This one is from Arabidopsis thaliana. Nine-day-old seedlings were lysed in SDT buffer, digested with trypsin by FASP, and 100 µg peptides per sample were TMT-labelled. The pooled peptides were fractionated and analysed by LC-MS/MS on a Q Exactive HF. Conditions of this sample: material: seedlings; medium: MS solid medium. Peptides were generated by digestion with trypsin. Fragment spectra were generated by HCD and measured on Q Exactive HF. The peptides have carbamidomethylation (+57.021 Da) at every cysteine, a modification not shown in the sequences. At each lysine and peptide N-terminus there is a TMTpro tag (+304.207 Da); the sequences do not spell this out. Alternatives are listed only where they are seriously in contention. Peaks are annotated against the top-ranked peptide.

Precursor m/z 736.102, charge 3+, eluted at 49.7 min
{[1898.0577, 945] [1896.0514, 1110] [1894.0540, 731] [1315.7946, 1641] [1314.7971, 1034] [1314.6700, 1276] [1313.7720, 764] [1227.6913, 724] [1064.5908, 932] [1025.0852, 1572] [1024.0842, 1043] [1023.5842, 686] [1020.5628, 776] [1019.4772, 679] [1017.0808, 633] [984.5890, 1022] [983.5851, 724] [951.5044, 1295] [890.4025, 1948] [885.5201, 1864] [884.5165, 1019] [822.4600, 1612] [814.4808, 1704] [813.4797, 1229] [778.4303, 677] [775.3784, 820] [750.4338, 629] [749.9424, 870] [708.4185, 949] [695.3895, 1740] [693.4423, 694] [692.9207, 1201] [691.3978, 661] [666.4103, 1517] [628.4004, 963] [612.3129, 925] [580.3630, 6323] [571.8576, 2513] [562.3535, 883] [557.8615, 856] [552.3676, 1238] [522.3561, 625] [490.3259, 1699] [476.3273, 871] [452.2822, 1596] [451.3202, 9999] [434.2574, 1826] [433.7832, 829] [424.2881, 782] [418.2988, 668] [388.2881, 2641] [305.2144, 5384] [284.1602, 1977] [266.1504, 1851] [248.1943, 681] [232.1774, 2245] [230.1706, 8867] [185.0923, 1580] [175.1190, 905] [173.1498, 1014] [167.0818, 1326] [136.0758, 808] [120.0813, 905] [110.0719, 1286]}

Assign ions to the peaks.
136.0758 Imm-Y; 305.2144 cleaved tag; 433.7832 b2 2+; 434.2574 b1; 451.3202 y1; 490.3259 b3 2+; 562.3535 y2-H2O; 571.8576 b4 2+; 580.3630 y2; 628.4004 b5 2+; 691.3978 y3-NH3; 692.9207 b6 2+; 708.4185 y3; 749.9424 b7 2+; 822.4600 y4; 951.5044 y5; 1064.5908 y6

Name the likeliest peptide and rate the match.
EKLYLENQEK
Assignment confidence: 0.99

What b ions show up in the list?
b1, b2, b3, b4, b5, b6 and b7.